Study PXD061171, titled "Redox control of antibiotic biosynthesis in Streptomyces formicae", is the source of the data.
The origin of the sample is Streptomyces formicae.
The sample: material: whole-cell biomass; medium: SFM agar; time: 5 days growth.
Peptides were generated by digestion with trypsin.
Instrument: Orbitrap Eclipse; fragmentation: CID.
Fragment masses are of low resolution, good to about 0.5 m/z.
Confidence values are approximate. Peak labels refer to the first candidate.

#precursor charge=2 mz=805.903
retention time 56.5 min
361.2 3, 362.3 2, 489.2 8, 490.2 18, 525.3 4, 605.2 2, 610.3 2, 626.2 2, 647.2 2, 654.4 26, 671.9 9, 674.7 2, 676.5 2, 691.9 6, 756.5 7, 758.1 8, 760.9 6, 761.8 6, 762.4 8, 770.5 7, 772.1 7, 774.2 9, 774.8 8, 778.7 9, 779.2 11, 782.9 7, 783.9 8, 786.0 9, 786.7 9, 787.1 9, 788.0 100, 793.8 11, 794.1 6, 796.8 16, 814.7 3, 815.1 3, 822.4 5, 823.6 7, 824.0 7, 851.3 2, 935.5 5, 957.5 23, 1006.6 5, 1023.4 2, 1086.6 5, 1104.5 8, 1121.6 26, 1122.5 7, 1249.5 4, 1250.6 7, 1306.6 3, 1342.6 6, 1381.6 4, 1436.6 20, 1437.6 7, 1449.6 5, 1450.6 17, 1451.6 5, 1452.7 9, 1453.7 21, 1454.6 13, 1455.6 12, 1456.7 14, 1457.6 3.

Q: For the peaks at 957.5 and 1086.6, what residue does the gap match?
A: Here the gap is 129.1, a match for glutamate (E) with its residue mass of 129.0.

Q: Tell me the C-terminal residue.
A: Arginine, symbol R.

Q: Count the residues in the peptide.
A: The peptide has 12 residues.

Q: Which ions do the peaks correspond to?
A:
361.2  y3
490.2  y4
525.3  b2
605.2  y5
654.4  b3
796.8  p-H2O 2+
822.4  b5
935.5  b6
957.5  y9
1006.6  b7
1086.6  y10
1121.6  b8
1122.5  b8 isotope
1249.5  y11
1250.6  b9
1436.6  b11
1437.6  b11 isotope

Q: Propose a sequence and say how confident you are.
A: [TMTpro]-GYEPALADEADR (very strong)